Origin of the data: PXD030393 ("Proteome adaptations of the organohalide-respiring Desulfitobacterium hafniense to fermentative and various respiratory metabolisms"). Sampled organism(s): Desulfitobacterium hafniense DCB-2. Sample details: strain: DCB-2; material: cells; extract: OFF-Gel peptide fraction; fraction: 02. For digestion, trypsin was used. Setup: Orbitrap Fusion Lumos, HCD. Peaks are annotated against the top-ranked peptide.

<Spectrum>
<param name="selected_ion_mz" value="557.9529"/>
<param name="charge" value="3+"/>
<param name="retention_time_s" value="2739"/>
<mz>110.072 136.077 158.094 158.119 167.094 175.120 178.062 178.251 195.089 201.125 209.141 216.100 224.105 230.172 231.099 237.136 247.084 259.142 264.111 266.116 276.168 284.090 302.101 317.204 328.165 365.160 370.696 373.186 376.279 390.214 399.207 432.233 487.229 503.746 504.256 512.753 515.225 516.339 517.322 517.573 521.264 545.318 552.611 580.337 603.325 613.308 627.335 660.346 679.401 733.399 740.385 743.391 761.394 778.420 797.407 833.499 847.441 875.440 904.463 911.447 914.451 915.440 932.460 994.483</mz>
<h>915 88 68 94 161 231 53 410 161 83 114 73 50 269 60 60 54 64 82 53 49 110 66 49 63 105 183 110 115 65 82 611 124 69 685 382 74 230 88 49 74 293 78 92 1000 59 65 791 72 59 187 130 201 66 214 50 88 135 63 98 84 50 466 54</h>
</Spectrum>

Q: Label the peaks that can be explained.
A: 603.325 = y5; 110.072 = immonium H; 660.346 = b4; 504.256 = y4; 432.233 = b2; 932.460 = b7; 545.318 = b3; 230.172 = cleaved tag; 175.120 = y1; 797.407 = y7; 761.394 = b5; 740.385 = y6; 370.696 = y6²⁺; 195.089 = internal GH; 167.094 = internal GH-CO; 875.440 = b6; 487.229 = y4-NH3; 209.141 = internal HV-CO; 373.186 = y3-NH3; 911.447 = y8; 517.322 = a3; 847.441 = a6; 914.451 = b7-H2O; 399.207 = y7²⁺; 216.100 = internal TN; 158.094 = y1-NH3; 390.214 = y3; 259.142 = y2-NH3; 328.165 = internal VNN; 904.463 = a7; 237.136 = internal HV; 733.399 = a5; 994.483 = y9-H2O; 915.440 = b7-NH3; 317.204 = b1; 276.168 = y2

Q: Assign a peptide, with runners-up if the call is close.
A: [+229.1629]-SDIDTNGHVNNTR
Confidence in the match: 99%
Runners-up: none close

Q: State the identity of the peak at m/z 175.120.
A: For m/z 175.120, the assignment is y1: the last residue (R), charge 1+.

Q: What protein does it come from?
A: Acyl-ACP thioesterase (Dhaf_3168, B8G1D8), residues 162 to 174.